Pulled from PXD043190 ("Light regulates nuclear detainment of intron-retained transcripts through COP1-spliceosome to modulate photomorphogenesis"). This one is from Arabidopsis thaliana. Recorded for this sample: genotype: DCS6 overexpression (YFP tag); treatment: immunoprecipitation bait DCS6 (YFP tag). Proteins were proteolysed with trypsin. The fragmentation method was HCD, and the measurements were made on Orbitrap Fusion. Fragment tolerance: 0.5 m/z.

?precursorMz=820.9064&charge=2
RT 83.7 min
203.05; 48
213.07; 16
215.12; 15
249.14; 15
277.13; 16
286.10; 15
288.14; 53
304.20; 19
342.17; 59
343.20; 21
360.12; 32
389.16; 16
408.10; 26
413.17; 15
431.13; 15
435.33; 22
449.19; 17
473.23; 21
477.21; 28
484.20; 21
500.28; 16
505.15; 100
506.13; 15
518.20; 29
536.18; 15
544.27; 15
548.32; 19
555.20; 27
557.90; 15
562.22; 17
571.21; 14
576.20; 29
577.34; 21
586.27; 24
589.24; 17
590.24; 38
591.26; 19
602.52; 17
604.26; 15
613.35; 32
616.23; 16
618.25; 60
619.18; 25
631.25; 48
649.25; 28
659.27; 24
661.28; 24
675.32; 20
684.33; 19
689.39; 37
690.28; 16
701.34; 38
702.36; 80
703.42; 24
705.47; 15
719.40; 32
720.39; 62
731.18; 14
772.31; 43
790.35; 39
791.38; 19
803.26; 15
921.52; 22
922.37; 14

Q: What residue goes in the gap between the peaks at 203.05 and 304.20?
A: Observed 101.15, residue mass 101.05, matched to threonine (T).

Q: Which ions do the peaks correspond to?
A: [(203.05, "y2 +AL"), (304.20, "y3 +T"), (921.52, "y8"), (288.14, "b3 +SAE"), (435.33, "b4 +F"), (536.18, "b5 +T"), (649.25, "b6 +L"), (720.39, "b7 +A"), (518.20, "b5-H2O"), (631.25, "b6-H2O"), (702.36, "b7-H2O"), (703.42, "b7-H2O isotope"), (922.37, "y8 isotope")]

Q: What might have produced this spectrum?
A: SAEFTLAPDEYITAL
Chance of being right: 0.99
Lower-ranked matches: none found

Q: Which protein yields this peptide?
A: Jacalin-related lectin 34 (JAL34, O04310), residues 47 to 61; the same sequence is also encoded elsewhere (other genes: 4).